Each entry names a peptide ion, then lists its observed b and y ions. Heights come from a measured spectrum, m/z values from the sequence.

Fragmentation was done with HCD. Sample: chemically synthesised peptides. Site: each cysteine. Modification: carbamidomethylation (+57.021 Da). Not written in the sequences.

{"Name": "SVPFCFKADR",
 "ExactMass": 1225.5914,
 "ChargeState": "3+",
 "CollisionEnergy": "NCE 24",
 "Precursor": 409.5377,
 "peakList": [[175.119, 0.05, "y1"], [187.108, 0.11, "b2"], [290.146, 0.01, "y2"], [361.183, 0.05, "y3"], [398.692, 0.08, "y6²⁺"], [472.226, 0.21, "y7²⁺"], [489.278, 0.03, "y4"], [520.753, 1.00, "y8²⁺"], [636.346, 0.07, "y5"], [796.377, 0.15, "y6"], [943.445, 0.06, "y7"]]}

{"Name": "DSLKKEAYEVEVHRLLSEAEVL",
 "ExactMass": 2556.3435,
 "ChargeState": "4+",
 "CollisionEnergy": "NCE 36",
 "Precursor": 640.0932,
 "peakList": [[132.102, 1.00, "y1"], [203.066, 0.09, "b2"], [231.170, 0.36, "y2"], [258.145, 0.01, "b7³⁺"], [316.150, 0.04, "b3"], [444.245, 0.02, "b4"], [468.245, 0.02, "b8²⁺"], [532.767, 0.12, "b9²⁺"], [562.293, 0.11, "b14³⁺"], [572.340, 0.05, "b5"], [582.301, 0.09, "b10²⁺"], [599.988, 0.13, "b15³⁺"], [637.683, 0.16, "b16³⁺"], [646.822, 0.13, "b11²⁺"], [647.325, 0.08, "y6"], [666.693, 0.18, "b17³⁺"], [696.356, 0.06, "b12²⁺"], [701.383, 0.12, "b6"], [709.708, 0.83, "b18³⁺"], [733.387, 0.76, "b19³⁺"], [764.886, 0.07, "b13²⁺"], [772.420, 0.08, "b7"], [776.401, 0.54, "b20³⁺"], [809.424, 0.04, "b21³⁺"], [842.936, 0.10, "b14²⁺"], [899.478, 0.07, "b15²⁺"], [935.483, 0.04, "b8"], [956.020, 0.14, "b16²⁺"], [999.536, 0.05, "b17²⁺"], [1064.058, 0.21, "b18²⁺"], [1099.576, 0.21, "b19²⁺"], [1163.594, 0.04, "b10"], [1164.098, 0.21, "b20²⁺"]]}

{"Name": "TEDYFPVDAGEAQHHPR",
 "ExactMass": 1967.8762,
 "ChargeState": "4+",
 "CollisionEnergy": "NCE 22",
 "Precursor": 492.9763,
 "peakList": [[137.082, 0.01, "y3³⁺"], [175.119, 0.01, "y1"], [231.098, 0.04, "b2"], [272.172, 0.04, "y2"], [273.648, 0.01, "y4²⁺"], [334.834, 0.02, "y9³⁺"], [337.678, 0.01, "y5²⁺"], [346.124, 0.03, "b3"], [373.176, 0.04, "y10³⁺"], [406.199, 0.01, "y11³⁺"], [409.231, 0.02, "y3"], [437.718, 0.01, "y7²⁺"], [438.550, 0.27, "y12³⁺"], [466.228, 0.17, "y8²⁺"], [487.573, 0.03, "y13³⁺"], [501.747, 0.17, "y9²⁺"], [509.188, 0.07, "b4"], [541.927, 0.01, "y14³⁺"], [546.290, 0.01, "y4"], [559.260, 1.00, "y10²⁺"], [580.269, 0.01, "y15³⁺"], [608.794, 0.12, "y11²⁺"], [656.256, 0.18, "b5"], [657.321, 0.12, "y12²⁺"], [674.348, 0.01, "y5"], [730.855, 0.01, "y13²⁺"], [745.385, 0.01, "y6"], [753.309, 0.10, "b6"], [812.387, 0.01, "y14²⁺"], [852.377, 0.01, "b7"], [931.449, 0.01, "y8"], [967.404, 0.01, "b8"]]}

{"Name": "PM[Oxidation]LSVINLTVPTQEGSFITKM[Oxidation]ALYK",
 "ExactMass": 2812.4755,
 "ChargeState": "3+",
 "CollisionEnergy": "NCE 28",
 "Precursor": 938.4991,
 "peakList": [[147.113, 0.12, "y1"], [245.095, 0.63, "b2"], [310.176, 0.21, "y2"], [358.180, 0.44, "b3"], [423.260, 0.05, "y3"], [445.212, 0.22, "b4"], [494.297, 0.07, "y4"], [544.280, 0.29, "b5"], [609.334, 0.03, "y10²⁺"], [637.844, 0.07, "y11²⁺"], [641.333, 0.07, "y5"], [657.364, 0.29, "b6"], [702.366, 0.03, "y12²⁺"], [766.395, 0.09, "y13²⁺"], [769.428, 0.06, "y6"], [771.407, 0.27, "b7"], [816.919, 0.06, "y14²⁺"], [865.445, 1.00, "y15²⁺"], [870.475, 0.17, "y7"], [884.491, 0.16, "b8"], [914.979, 0.17, "y16²⁺"], [965.503, 0.20, "y17²⁺"], [983.559, 0.11, "y8"], [985.539, 0.10, "b9"], [1022.045, 0.08, "y18²⁺"], [1079.067, 0.17, "y19²⁺"], [1084.607, 0.12, "b10"], [1130.628, 0.04, "y9"], [1135.609, 0.18, "y20²⁺"], [1185.143, 0.03, "y21²⁺"], [1217.660, 0.04, "y10"], [1228.659, 0.09, "y22²⁺"], [1274.681, 0.15, "y11"], [1285.201, 0.08, "y23²⁺"], [1403.724, 0.11, "y12"], [1531.782, 0.03, "y13"], [1632.830, 0.04, "y14"], [1729.883, 0.35, "y15"], [1828.951, 0.03, "y16"], [1830.931, 0.02, "b17"]]}

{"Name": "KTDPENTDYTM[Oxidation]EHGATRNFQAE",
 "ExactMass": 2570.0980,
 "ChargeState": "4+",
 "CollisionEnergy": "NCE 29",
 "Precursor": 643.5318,
 "peakList": [[148.060, 1.00, "y1"], [219.098, 0.24, "y2"], [230.150, 0.07, "b2"], [286.140, 0.04, "b5²⁺"], [343.161, 0.03, "b6²⁺"], [345.177, 0.38, "b3"], [393.685, 0.09, "b7²⁺"], [442.230, 0.11, "b4"], [494.225, 0.04, "y4"], [565.771, 0.07, "y10²⁺"], [571.272, 0.33, "b5"], [630.292, 0.07, "y11²⁺"], [685.315, 0.24, "b6"], [703.810, 0.14, "y12²⁺"], [754.333, 0.38, "y13²⁺"], [785.010, 0.13, "b20³⁺"], [786.363, 0.08, "b7"], [835.865, 0.49, "y14²⁺"], [893.378, 0.35, "y15²⁺"], [901.390, 0.19, "b8"], [943.902, 0.14, "y16²⁺"], [993.475, 0.14, "y9"]]}

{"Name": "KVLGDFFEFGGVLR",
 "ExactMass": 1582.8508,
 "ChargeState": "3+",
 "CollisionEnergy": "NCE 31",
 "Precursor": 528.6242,
 "peakList": [[175.119, 0.08, "y1"], [194.139, 0.01, "y3²⁺"], [222.650, 0.01, "y4²⁺"], [228.171, 0.02, "b2"], [251.161, 0.02, "y5²⁺"], [288.203, 0.10, "y2"], [324.695, 0.13, "y6²⁺"], [330.689, 0.01, "b6²⁺"], [341.255, 0.03, "b3"], [387.271, 0.05, "y3"], [389.216, 0.01, "y7²⁺"], [398.276, 0.01, "b4"], [404.224, 0.01, "b7²⁺"], [444.293, 0.27, "y4"], [462.751, 0.01, "y8²⁺"], [468.745, 0.01, "b8²⁺"], [501.314, 1.00, "y5"], [513.303, 0.09, "b5"], [570.790, 0.01, "b10²⁺"], [648.383, 0.63, "y6"], [660.372, 0.37, "b6"], [777.425, 0.21, "y7"], [807.440, 0.19, "b7"], [924.494, 0.02, "y8"], [936.483, 0.24, "b8"], [1071.562, 0.01, "y9"], [1083.551, 0.01, "b9"], [1197.594, 0.01, "b11"], [1243.611, 0.01, "y11"]]}

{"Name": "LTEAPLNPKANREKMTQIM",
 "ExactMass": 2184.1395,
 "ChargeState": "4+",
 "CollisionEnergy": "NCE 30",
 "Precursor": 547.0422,
 "peakList": [[150.058, 0.47, "y1"], [215.139, 0.61, "b2"], [263.142, 0.23, "y2"], [344.182, 0.04, "b3"], [391.201, 0.02, "y3"], [415.219, 0.04, "b4"], [482.923, 0.02, "y12³⁺"], [512.271, 0.02, "b5"], [518.768, 0.02, "y8²⁺"], [520.938, 0.03, "y13³⁺"], [558.632, 0.04, "y14³⁺"], [565.307, 0.12, "b15³⁺"], [575.317, 0.02, "b11²⁺"], [590.983, 1.00, "y15³⁺"], [598.989, 0.08, "b16³⁺"], [611.308, 0.02, "y10²⁺"], [614.662, 0.47, "y16³⁺"], [641.675, 0.03, "b17³⁺"], [653.367, 0.03, "b12²⁺"], [657.677, 0.17, "y17³⁺"], [675.355, 0.04, "y11²⁺"], [679.370, 0.01, "b18³⁺"], [691.359, 0.22, "y18³⁺"], [723.881, 0.23, "y12²⁺"], [780.903, 0.13, "y13²⁺"], [837.445, 0.09, "y14²⁺"], [847.456, 0.14, "b15²⁺"], [885.971, 0.57, "y15²⁺"], [921.490, 0.24, "y16²⁺"], [962.009, 0.04, "b17²⁺"], [986.011, 0.01, "y17²⁺"], [1446.756, 0.01, "y12"]]}

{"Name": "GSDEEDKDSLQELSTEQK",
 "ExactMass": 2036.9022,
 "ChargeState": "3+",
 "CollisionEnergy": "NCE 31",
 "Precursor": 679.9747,
 "peakList": [[145.061, 0.14, "b2"], [147.113, 0.32, "y1"], [260.088, 0.18, "b3"], [275.171, 0.38, "y2"], [389.130, 0.11, "b4"], [404.214, 0.17, "y3"], [505.262, 0.29, "y4"], [592.294, 1.00, "y5"], [703.362, 0.29, "y12²⁺"], [705.378, 0.64, "y6"], [760.876, 0.17, "y13²⁺"], [825.397, 0.17, "y14²⁺"], [834.420, 0.73, "y7"], [876.322, 0.11, "b8"], [947.432, 0.20, "y16²⁺"], [962.479, 0.25, "y8"], [963.354, 0.30, "b9"], [1076.438, 0.23, "b10"], [1162.595, 0.12, "y10"]]}

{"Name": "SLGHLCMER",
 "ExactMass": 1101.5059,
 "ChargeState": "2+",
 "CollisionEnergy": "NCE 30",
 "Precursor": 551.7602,
 "peakList": [[175.119, 0.29, "y1"], [201.123, 0.16, "b2"], [258.145, 0.04, "b3"], [304.162, 0.07, "y2"], [395.204, 0.23, "b4"], [423.191, 0.64, "y6²⁺"], [435.202, 0.08, "y3"], [451.702, 0.96, "y7²⁺"], [508.244, 0.15, "y8²⁺"], [595.233, 0.64, "y4"], [668.318, 0.06, "b6"], [708.317, 1.00, "y5"], [799.359, 0.02, "b7"], [845.376, 0.15, "y6"], [902.397, 0.72, "y7"], [928.402, 0.04, "b8"]]}

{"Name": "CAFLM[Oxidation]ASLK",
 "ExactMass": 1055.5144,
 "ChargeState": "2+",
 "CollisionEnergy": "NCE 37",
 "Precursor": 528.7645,
 "peakList": [[147.113, 0.41, "y1"], [232.075, 1.00, "b2"], [260.197, 0.20, "y2"], [339.696, 0.03, "y6²⁺"], [347.229, 0.43, "y3"], [379.143, 0.61, "b3"], [413.231, 0.06, "y7²⁺"], [418.266, 0.43, "y4"], [492.228, 0.05, "b4"], [565.301, 0.49, "y5"], [639.263, 0.01, "b5"], [678.385, 0.52, "y6"], [825.454, 0.49, "y7"], [896.491, 0.15, "y8"]]}

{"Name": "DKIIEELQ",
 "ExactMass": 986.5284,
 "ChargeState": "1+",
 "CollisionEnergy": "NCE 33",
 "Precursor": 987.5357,
 "peakList": [[147.076, 0.31, "y1"], [244.129, 0.69, "b2"], [260.160, 0.33, "y2"], [357.213, 1.00, "b3"], [389.203, 0.04, "y3"], [470.297, 0.48, "b4"], [518.246, 0.05, "y4"], [599.340, 0.31, "b5"], [631.330, 0.06, "y5"], [728.383, 0.43, "b6"], [744.414, 0.02, "y6"], [841.467, 0.24, "b7"], [872.509, 0.02, "y7"]]}

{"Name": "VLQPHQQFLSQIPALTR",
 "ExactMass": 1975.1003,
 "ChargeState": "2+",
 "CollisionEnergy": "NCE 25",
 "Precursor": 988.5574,
 "peakList": [[175.119, 0.04, "y1"], [213.160, 0.02, "b2"], [341.218, 0.04, "b3"], [557.341, 0.24, "y5"], [769.926, 0.10, "y13²⁺"], [818.452, 1.00, "y14²⁺"], [882.481, 0.13, "y15²⁺"], [885.515, 0.09, "y8"], [998.599, 0.05, "y9"], [1145.668, 0.08, "y10"], [1273.726, 0.13, "y11"], [1401.785, 0.10, "y12"], [1419.774, 0.13, "b12"], [1635.897, 0.12, "y14"]]}

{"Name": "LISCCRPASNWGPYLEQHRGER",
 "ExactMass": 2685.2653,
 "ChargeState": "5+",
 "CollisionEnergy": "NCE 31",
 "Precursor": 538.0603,
 "peakList": [[175.119, 0.10, "y1"], [227.175, 0.12, "b2"], [327.675, 0.02, "y5²⁺"], [361.183, 0.03, "y3"], [391.704, 0.06, "y6²⁺"], [428.886, 0.27, "y10³⁺"], [447.893, 0.05, "y11³⁺"], [456.226, 0.12, "y7²⁺"], [512.768, 0.28, "y8²⁺"], [517.284, 0.01, "y4"], [580.271, 0.04, "b10²⁺"], [594.299, 0.32, "y9²⁺"], [642.826, 1.00, "y10²⁺"], [671.337, 0.47, "y11²⁺"], [685.009, 0.01, "y17³⁺"], [701.821, 0.01, "b12²⁺"], [738.352, 0.08, "y18³⁺"], [750.348, 0.01, "b13²⁺"], [764.376, 0.06, "y12²⁺"], [782.402, 0.01, "y6"], [790.370, 0.02, "b6"], [791.696, 0.02, "y19³⁺"], [820.706, 0.04, "y20³⁺"], [821.398, 0.07, "y13²⁺"], [911.444, 0.01, "y7"], [948.959, 0.01, "y16²⁺"]]}

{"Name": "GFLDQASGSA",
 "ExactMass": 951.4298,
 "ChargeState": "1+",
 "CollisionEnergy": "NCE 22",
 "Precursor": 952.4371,
 "peakList": [[205.097, 0.04, "b2"], [318.181, 0.08, "b3"], [392.178, 0.10, "y5"], [433.208, 0.11, "b4"], [520.236, 0.27, "y6"], [561.267, 0.39, "b5"], [632.304, 1.00, "b6"], [635.263, 0.24, "y7"], [719.336, 0.65, "b7"], [748.347, 0.23, "y8"], [776.357, 0.41, "b8"], [863.389, 1.00, "b9"]]}